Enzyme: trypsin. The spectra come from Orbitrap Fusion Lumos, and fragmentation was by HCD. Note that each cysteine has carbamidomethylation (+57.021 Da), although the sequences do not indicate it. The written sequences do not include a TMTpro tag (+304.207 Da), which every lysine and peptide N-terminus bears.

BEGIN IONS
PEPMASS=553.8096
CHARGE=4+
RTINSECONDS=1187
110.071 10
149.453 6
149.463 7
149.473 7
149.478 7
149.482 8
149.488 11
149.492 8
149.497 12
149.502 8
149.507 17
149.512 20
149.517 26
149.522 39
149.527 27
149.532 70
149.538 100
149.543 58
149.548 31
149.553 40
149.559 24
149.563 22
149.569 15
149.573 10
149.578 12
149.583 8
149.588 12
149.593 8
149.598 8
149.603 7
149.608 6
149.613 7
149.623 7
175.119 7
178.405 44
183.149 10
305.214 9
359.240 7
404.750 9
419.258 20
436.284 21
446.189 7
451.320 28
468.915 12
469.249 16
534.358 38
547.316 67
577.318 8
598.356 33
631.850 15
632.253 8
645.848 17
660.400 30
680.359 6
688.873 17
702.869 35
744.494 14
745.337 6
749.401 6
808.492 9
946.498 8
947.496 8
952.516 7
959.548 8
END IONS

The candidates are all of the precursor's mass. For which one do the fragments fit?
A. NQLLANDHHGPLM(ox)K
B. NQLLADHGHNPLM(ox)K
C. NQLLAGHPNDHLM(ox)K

NQLLADHGHNPLM(ox)K (B). b and y ion matches: 9 for A, 12 for B and 5 for C.

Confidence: confident, 99%
Assignments: {"y1+": 451.320, "y2+": 598.356, "y4+": 808.492, "y4++": 404.750, "b1+": 419.258, "b2+": 547.316, "b3+": 660.400, "b6+": 959.548, "b8++": 577.318, "b9++": 645.848, "b10++": 702.869, "b10+++": 468.915, "y2-CH4SO+": 534.358, "y4-CH4SO+": 744.494, "internal HGHN": 446.189, "imm. H": 110.071, "intact tag": 305.214, "b10+++ isotope": 469.249}